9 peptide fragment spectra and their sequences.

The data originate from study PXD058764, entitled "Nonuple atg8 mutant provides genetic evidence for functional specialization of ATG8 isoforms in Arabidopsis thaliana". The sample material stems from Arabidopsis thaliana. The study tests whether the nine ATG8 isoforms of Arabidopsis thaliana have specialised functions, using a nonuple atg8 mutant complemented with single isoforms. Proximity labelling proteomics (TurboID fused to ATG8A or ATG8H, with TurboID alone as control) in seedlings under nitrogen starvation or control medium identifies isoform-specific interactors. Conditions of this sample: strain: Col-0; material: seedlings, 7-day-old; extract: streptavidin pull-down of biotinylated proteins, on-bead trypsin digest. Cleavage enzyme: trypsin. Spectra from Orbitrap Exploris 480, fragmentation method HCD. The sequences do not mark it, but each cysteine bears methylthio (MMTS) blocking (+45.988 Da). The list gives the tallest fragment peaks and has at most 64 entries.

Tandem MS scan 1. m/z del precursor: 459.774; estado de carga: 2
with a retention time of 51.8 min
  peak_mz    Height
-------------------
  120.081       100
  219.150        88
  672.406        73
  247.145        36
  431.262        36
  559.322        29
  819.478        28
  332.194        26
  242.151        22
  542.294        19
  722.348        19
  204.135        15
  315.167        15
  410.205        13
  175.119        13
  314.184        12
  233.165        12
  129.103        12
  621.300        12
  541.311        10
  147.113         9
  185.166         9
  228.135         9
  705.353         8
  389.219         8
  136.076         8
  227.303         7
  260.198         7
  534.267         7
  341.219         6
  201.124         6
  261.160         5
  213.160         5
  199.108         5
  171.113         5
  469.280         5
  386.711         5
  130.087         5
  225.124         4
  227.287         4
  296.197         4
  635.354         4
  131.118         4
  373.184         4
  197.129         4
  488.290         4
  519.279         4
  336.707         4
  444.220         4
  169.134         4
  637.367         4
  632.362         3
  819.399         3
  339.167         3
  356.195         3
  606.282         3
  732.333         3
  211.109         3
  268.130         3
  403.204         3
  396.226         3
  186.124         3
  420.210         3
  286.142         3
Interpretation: VFLQVQGK
Confidence: confident
Intensity explained: 73%
From protein: Sorting nexin 2A (SNX2A, Q8L5Z7)
Residues: 269-276
Stretches of unproven order: none
Ions assigned: y(1) = 147.11, y(2) = 204.14, y(3) = 332.19, y(4) = 431.26, y(5) = 559.32, y(6) = 672.41, y(6)(2+) = 336.71, y(7) = 819.48, b(2) = 247.15, b(4) = 488.29, y(1)-H2O = 129.10, y(1)-NH3 = 130.09, y(2)-H2O = 186.12, y(3)-H2O = 314.18, y(3)-NH3 = 315.17, y(5)-NH3 = 542.29, a(2) = 219.15, internal-QV = 228.14, internal-FL-CO = 233.17, internal-LQ = 242.15, internal-FL = 261.16, internal-LQV = 341.22, internal-QVQ = 356.20, internal-FLQ = 389.22, internal-LQVQ = 469.28, imm(F) = 120.08

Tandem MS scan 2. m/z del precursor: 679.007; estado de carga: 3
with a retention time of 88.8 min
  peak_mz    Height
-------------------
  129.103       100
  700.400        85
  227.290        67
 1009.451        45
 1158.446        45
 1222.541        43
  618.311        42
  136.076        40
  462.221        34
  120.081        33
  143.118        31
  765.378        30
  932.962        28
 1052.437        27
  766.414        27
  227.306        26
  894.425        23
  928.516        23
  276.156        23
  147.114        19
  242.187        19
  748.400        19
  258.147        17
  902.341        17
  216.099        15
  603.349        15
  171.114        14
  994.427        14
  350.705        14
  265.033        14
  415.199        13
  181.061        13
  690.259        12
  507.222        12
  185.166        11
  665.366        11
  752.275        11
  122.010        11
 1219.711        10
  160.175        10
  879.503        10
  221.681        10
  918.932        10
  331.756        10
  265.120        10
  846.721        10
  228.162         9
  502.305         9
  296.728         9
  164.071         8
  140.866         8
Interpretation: AVSGRPGGCYLDIPTDVLR
Confidence: probable
Intensity explained: 29%
Stretches of unproven order: A1-V2, G4-Y10, D16-R19
Ions assigned: y(4) = 502.31, y(5) = 603.35, y(6) = 700.40, y(6)(2+) = 350.71, y(8) = 928.52, y(17)(2+) = 932.96, b(2) = 171.11, b(3) = 258.15, b(10) = 994.43, b(12) = 1222.54, a(2) = 143.12, imm(Y) = 136.08

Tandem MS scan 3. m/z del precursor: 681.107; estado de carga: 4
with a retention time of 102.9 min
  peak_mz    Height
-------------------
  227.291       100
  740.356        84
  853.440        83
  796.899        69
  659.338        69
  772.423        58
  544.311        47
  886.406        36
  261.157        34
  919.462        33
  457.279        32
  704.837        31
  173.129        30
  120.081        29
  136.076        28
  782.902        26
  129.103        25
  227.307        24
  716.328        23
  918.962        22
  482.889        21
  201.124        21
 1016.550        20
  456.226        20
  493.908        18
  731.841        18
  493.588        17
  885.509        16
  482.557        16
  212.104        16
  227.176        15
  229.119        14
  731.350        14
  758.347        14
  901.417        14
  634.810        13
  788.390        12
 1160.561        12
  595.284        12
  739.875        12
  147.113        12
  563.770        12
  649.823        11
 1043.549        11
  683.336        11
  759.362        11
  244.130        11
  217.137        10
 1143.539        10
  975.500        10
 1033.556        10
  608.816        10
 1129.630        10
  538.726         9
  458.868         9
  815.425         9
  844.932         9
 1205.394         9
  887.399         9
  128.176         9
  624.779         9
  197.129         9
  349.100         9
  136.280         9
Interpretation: NPADYRPDITHQALLMILDSPVNK
Confidence: confident
Intensity explained: 60%
Stretches of unproven order: N1-P2, A3-T10, H11-Q12, P21-V22
Ions assigned: y(1) = 147.11, y(2) = 261.16, y(4) = 457.28, y(5) = 544.31, y(6) = 659.34, y(7) = 772.42, y(8) = 885.51, y(9) = 1016.55, y(10) = 1129.63, b(2) = 212.10, b(10) = 1143.54, b(12)(2+) = 704.84, b(13)(2+) = 740.36, b(13)(3+) = 493.91, b(14)(2+) = 796.90, b(15)(2+) = 853.44, b(16)(2+) = 918.96, b(17)(2+) = 975.50, y(1)-H2O = 129.10, y(2)-NH3 = 244.13, b(10)-NH3(2+) = 563.77, b(13)-H2O(2+) = 731.35, b(13)-NH3(2+) = 731.84, b(14)-NH3(2+) = 788.39, b(15)-NH3(2+) = 844.93, internal-PV = 197.13, internal-DI-CO = 201.12, internal-LL = 227.18, internal-DI = 229.12, imm(Y) = 136.08, b(16)(2+) 13C = 919.46

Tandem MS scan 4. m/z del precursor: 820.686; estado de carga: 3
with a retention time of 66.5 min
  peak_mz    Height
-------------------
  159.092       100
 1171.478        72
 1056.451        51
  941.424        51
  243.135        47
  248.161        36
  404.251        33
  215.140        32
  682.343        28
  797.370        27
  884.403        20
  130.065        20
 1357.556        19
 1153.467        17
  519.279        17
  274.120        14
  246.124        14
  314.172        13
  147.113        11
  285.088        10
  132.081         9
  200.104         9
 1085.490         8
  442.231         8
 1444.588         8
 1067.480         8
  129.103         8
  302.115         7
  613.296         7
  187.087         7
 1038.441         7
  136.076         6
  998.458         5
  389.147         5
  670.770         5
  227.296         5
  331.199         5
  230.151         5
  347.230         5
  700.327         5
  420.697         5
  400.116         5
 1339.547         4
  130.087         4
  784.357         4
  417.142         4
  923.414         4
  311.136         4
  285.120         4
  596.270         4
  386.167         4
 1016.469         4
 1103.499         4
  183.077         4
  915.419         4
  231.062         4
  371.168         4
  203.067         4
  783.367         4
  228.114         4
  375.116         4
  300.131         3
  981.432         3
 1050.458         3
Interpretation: LEAQGNSTGGTSWDDGSDYDGVTK
Confidence: confident
Intensity explained: 89%
From protein: Jacalin-related lectin 34 (JAL34, O04310)
Residues: 255-278
Stretches of unproven order: L1-E2, G5-N6, T8-G10
Ions assigned: y(1) = 147.11, y(2) = 248.16, y(3) = 347.23, y(4) = 404.25, y(5) = 519.28, y(6) = 682.34, y(7) = 797.37, y(8) = 884.40, y(9) = 941.42, y(10) = 1056.45, y(11) = 1171.48, y(12) = 1357.56, y(13) = 1444.59, b(2) = 243.14, b(3) = 314.17, b(4) = 442.23, b(6) = 613.30, b(7) = 700.33, b(10) = 915.42, b(11) = 1016.47, b(12) = 1103.50, y(1)-H2O = 129.10, y(1)-NH3 = 130.09, y(2)-H2O = 230.15, y(9)-H2O = 923.41, y(10)-H2O = 1038.44, y(11)-H2O = 1153.47, y(12)-H2O = 1339.55, y(12)-NH3(2+) = 670.77, b(6)-NH3 = 596.27, b(8)-H2O = 783.37, b(8)-NH3 = 784.36, b(11)-H2O = 998.46, b(12)-H2O = 1085.49, a(2) = 215.14, internal-AQ = 200.10, internal-SD = 203.07, internal-DD = 231.06, internal-SW-CO = 246.12, internal-SW = 274.12, internal-QGN = 300.13, internal-WD = 302.12, internal-AQGN = 371.17, internal-DDGS = 375.12, internal-EAQG = 386.17, internal-SWD = 389.15, internal-WDD = 417.14, imm(Y) = 136.08, imm(W) = 159.09

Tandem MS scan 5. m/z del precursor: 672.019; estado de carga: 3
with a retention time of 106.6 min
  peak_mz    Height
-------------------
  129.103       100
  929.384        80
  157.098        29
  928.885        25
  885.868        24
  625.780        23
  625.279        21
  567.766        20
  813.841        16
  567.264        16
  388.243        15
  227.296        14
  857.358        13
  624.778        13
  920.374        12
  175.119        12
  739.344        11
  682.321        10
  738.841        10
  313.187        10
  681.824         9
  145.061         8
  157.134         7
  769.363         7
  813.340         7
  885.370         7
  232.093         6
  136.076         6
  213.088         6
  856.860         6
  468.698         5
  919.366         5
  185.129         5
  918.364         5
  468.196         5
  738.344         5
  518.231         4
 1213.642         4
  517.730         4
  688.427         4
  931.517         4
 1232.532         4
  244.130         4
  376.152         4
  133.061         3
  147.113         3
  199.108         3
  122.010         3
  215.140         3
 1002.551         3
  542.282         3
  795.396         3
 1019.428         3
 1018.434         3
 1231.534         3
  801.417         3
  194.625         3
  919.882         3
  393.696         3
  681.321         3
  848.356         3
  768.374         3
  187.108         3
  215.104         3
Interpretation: ALQLPDYPNANELESVLK
Confidence: probable
Intensity explained: 23%
Stretches of unproven order: A1-L2, L4-Y7, P8-N9, N11-E12, L13-L17
Ions assigned: y(1) = 147.11, y(6) = 688.43, y(8) = 931.52, y(9) = 1002.55, y(11) = 1213.64, b(2) = 185.13, b(3) = 313.19, b(7) = 801.42, y(1)-H2O = 129.10, y(4)-NH3(2+) = 215.14, a(2) = 157.13, imm(Y) = 136.08

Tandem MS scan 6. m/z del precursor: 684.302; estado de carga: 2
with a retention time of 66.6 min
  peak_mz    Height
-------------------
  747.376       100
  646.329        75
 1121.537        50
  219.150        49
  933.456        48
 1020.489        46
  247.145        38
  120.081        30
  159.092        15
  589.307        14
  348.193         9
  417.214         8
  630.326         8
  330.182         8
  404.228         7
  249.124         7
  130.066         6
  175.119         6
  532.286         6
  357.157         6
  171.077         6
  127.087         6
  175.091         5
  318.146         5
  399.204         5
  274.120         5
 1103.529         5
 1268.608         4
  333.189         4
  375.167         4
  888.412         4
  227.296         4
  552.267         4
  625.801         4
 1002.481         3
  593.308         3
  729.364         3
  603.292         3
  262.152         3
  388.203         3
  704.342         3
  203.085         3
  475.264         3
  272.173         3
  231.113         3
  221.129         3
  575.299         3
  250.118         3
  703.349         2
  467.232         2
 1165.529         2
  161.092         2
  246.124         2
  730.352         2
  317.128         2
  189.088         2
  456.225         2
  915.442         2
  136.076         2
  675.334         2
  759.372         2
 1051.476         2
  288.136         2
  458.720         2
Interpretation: AMNYEEPEWAK
Confidence: probable
Intensity explained: 8%
Stretches of unproven order: A1-M2, P7-E8, W9-K11
Ions assigned: y(3) = 404.23, y(5) = 630.33, y(6) = 759.37, y(7) = 888.41, y(8) = 1051.48, y(9) = 1165.53, b(2) = 203.09, b(3) = 317.13, a(2) = 175.09, imm(Y) = 136.08, imm(W) = 159.09

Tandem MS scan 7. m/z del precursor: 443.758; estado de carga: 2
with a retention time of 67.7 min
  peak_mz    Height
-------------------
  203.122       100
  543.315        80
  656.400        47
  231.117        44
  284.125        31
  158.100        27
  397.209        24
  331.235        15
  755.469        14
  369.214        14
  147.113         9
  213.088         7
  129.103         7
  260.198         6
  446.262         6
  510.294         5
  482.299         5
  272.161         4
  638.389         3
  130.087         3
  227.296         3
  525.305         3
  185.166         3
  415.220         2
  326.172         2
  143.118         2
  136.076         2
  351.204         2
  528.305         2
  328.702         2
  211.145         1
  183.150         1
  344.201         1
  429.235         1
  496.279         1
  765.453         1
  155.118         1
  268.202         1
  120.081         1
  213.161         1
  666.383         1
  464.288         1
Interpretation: MVIPDALK
Confidence: confident
Intensity explained: 85%
Stretches of unproven order: none
Ions assigned: y(1) = 147.11, y(2) = 260.20, y(3) = 331.24, y(4) = 446.26, y(5) = 543.32, y(5)(2+) = 272.16, y(6) = 656.40, y(6)(2+) = 328.70, y(7) = 755.47, b(2) = 231.12, b(3) = 344.20, y(1)-H2O = 129.10, y(1)-NH3 = 130.09, y(4)-NH3 = 429.24, y(5)-H2O = 525.31, y(6)-H2O = 638.39, a(2) = 203.12, internal-IP-CO = 183.15, internal-VI-CO = 185.17, internal-IP = 211.15, internal-PD = 213.09, internal-VI = 213.16, internal-PDA = 284.13, internal-IPD = 326.17, internal-IPDA = 397.21

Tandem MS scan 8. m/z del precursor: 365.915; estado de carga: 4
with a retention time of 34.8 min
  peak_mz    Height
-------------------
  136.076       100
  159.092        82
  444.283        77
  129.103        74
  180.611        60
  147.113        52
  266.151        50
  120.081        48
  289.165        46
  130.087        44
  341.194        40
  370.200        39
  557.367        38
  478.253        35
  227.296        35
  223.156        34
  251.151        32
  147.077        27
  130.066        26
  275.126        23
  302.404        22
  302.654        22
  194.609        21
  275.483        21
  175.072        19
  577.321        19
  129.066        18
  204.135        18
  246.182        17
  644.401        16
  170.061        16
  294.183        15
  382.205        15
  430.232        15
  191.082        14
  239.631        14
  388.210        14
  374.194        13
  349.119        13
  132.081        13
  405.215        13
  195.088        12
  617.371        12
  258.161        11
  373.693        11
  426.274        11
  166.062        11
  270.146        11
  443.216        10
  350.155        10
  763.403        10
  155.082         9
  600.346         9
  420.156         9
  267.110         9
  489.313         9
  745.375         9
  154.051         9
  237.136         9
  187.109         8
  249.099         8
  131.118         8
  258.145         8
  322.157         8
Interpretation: NSM[Oxidation]ADYWVHHGK
Confidence: confident
Intensity explained: 40%
Stretches of unproven order: N1-M3, D5-Y6
Ions assigned: y(1) = 147.11, y(2) = 204.14, y(3) = 341.19, y(4) = 478.25, y(4)(2+) = 239.63, y(5) = 577.32, y(5)(2+) = 289.17, y(6) = 763.40, y(6)(2+) = 382.21, b(3) = 349.12, b(4) = 420.16, y(1)-H2O = 129.10, y(1)-NH3 = 130.09, y(2)-NH3 = 187.11, y(6)-NH3(2+) = 373.69, internal-VHH = 374.19, imm(Y) = 136.08, imm(W) = 159.09

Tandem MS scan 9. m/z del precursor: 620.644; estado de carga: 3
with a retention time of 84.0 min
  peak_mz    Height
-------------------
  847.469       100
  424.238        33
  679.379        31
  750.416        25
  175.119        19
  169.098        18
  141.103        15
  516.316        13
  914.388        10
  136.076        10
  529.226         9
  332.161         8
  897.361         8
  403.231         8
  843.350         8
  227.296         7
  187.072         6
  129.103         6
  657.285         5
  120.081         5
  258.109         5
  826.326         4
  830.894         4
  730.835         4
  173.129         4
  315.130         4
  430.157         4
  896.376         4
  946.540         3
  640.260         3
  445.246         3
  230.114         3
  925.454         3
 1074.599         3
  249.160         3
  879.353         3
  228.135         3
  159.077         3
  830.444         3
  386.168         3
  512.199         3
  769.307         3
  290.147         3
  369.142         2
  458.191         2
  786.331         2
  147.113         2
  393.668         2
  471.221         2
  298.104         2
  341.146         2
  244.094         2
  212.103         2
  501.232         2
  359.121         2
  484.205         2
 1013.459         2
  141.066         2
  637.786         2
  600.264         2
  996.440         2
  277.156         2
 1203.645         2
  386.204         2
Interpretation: ADENVQEGAVPAYLLDR
Confidence: confident
Intensity explained: 88%
Stretches of unproven order: A1-D2, E3-N4
Ions assigned: y(1) = 175.12, y(2) = 290.15, y(3) = 403.23, y(4) = 516.32, y(5) = 679.38, y(6) = 750.42, y(7) = 847.47, y(7)(2+) = 424.24, y(8) = 946.54, y(10) = 1074.60, y(11) = 1203.65, b(2) = 187.07, b(4) = 430.16, b(5) = 529.23, b(6) = 657.29, b(7) = 786.33, b(8) = 843.35, b(9) = 914.39, b(10) = 1013.46, y(3)-NH3 = 386.20, y(7)-NH3 = 830.44, b(3)-H2O = 298.10, b(5)-NH3 = 512.20, b(6)-NH3 = 640.26, b(7)-NH3 = 769.31, b(8)-NH3 = 826.33, b(9)-H2O = 896.38, b(9)-NH3 = 897.36, a(2) = 159.08, a(5) = 501.23, internal-PA-CO = 141.10, internal-PA = 169.10, internal-VQ = 228.14, internal-QE-CO = 230.11, internal-EN = 244.09, internal-YL-CO = 249.16, internal-QE = 258.11, internal-YL = 277.16, internal-QEG = 315.13, internal-PAY = 332.16, internal-DEN = 359.12, internal-QEGA = 386.17, internal-PAYL = 445.25, internal-DENV = 458.19, internal-ENVQ = 471.22, imm(Y) = 136.08